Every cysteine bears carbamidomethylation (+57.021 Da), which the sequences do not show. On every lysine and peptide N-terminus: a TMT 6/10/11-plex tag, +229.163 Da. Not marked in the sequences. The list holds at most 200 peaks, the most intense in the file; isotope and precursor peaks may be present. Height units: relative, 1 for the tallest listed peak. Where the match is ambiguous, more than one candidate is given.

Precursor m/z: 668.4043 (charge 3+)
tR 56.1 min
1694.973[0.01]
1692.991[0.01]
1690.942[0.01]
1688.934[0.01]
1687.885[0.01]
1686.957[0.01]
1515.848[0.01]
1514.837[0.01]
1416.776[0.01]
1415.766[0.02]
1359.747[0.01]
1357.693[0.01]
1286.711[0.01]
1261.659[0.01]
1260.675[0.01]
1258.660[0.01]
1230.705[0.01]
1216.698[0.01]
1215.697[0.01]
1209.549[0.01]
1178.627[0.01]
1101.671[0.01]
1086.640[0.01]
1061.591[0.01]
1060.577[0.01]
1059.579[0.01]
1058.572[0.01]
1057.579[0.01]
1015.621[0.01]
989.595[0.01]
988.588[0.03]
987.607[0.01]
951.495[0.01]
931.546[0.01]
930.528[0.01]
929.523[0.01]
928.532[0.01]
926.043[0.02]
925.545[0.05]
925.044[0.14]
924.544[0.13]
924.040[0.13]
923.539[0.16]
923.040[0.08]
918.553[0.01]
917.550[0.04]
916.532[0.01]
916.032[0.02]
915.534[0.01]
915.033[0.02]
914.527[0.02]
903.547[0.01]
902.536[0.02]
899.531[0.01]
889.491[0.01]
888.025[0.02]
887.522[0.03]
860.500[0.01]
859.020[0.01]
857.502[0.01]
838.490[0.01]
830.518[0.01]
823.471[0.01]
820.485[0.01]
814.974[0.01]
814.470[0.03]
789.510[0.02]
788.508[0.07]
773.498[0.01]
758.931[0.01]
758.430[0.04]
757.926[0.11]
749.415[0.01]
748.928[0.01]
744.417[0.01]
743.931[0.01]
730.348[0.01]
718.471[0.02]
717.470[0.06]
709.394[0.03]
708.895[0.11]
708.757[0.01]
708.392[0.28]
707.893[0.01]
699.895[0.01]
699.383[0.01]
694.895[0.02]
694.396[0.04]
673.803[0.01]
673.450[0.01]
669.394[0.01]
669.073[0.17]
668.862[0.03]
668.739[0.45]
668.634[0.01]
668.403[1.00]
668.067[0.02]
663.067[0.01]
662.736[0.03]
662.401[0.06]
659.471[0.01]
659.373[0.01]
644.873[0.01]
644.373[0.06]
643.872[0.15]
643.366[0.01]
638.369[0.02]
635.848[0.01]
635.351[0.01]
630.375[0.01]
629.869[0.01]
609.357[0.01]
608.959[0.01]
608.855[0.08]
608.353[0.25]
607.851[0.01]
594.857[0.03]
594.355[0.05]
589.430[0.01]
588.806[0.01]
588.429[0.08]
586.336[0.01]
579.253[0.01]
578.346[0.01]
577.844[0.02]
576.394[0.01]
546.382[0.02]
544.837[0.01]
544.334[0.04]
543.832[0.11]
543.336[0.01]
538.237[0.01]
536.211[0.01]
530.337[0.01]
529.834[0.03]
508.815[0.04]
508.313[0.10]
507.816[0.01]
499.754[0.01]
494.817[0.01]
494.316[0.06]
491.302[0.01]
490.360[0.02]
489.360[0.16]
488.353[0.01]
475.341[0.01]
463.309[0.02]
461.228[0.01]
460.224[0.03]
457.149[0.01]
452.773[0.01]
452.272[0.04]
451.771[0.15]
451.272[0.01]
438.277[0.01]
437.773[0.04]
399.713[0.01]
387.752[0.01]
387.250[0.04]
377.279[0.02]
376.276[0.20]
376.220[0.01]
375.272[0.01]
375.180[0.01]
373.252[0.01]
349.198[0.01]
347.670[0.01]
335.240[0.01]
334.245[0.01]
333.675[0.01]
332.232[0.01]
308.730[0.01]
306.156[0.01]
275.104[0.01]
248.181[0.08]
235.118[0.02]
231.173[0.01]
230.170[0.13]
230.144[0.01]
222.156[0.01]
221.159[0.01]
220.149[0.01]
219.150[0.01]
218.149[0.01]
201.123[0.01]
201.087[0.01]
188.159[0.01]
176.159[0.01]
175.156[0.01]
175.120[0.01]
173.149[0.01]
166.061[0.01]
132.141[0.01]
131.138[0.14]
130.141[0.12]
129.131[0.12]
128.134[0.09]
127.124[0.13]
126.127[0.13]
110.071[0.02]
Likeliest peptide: GKEELAEAEVIK
Probability correct: 99%
Calculated monoisotopic mass: 2002.1919 Da
Mass error: -0.4 ppm
Share of listed intensity explained: 72%
Bonds covered: 10 of 11
Protein: Integrator complex subunit 13 (IntS13, Q8QZV7)
Observed mass: 2002.191 Da
Order not fixed by the main ion series: G1-K2
Assigned peaks:
376.276,y1
489.360,y2
588.429,y3
717.470,y4
788.508,y5
917.550,y6
988.588,y7
1101.671,y8
1230.705,y9
1359.747,y10
773.498,b3
387.250,b3^2
902.536,b4
451.771,b4^2
1015.621,b5
508.313,b5^2
543.832,b6^2
1215.697,b7
608.353,b7^2
643.872,b8^2
1415.766,b9
708.392,b9^2
1514.837,b10
757.926,b10^2
814.470,b11^2
899.531,y6-18
699.383,b9-18^2
748.928,b10-18^2
749.415,b10-17^2
662.401,precursor-18^3
668.403,precursor^3
201.087,int. AE
230.170,tag ion
126.127,reporter ion
127.124,reporter ion
128.134,reporter ion
129.131,reporter ion
130.141,reporter ion
131.138,reporter ion
132.141,reporter ion+i
231.173,tag ion+i
377.279,y1+i
387.752,b3^2+i
452.272,b4^2+i
452.773,b4^2+2i
490.360,y2+i
508.815,b5^2+i
544.334,b6^2+i
544.837,b6^2+2i
589.430,y3+i
608.855,b7^2+i
609.357,b7^2+2i
644.373,b8^2+i
644.873,b8^2+2i
662.736,precursor-18^3+i
663.067,precursor-18^3+2i
668.739,precursor^3+i
669.073,precursor^3+2i
708.895,b9^2+i
709.394,b9^2+2i
718.471,y4+i
758.430,b10^2+i
758.931,b10^2+2i
789.510,y5+i
814.974,b11^2+i
903.547,b4+i
918.553,y6+i
989.595,y7+i
1216.698,b7+i
1416.776,b9+i
1515.848,b10+i

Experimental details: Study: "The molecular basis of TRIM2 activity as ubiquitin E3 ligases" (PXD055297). The study's record names Homo sapiens and Mus musculus. Conditions of this sample: method: TMT isobaric labelling, high pH reversed-phase fractionation, nanoLC-MS/MS DDA; fraction: fraction 10. The protease here was trypsin. Note that fragmentation was by HCD.